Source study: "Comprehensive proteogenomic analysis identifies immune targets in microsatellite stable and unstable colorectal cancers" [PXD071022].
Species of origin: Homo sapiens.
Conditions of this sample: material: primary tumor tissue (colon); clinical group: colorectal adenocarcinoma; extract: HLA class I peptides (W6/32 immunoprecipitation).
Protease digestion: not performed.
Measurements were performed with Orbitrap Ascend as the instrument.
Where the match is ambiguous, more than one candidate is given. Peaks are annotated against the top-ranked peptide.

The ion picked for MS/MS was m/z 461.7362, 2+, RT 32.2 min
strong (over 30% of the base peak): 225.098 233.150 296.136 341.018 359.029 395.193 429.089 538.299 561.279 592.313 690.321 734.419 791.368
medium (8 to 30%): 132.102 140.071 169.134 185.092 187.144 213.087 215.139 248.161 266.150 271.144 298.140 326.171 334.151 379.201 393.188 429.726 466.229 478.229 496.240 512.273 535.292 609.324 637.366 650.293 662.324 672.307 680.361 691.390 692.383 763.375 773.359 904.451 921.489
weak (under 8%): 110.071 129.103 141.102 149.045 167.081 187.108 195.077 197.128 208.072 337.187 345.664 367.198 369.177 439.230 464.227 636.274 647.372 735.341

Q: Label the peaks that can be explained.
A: {"y1": 132.102, "y2": 233.150, "b2": 225.098, "b3": 296.136, "b4": 393.188, "b6": 561.279, "b7": 690.321, "b7++": 345.664, "b8": 791.368, "y2-H2O": 215.139, "y5-H2O": 512.273, "y6-H2O": 609.324, "y7-H2O": 680.361, "b7-H2O": 672.307, "b8-H2O": 773.359, "a7": 662.324, "a8": 763.375, "internal APP": 266.150, "internal PAE": 298.140, "internal APPA": 337.187, "internal PPAE": 395.193, "internal PPAET": 496.240, "imm. H": 110.071}

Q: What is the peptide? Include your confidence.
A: SHAPPAETI
Probability: 99%

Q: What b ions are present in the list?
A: b2, b3, b4, b6, b7 and b8.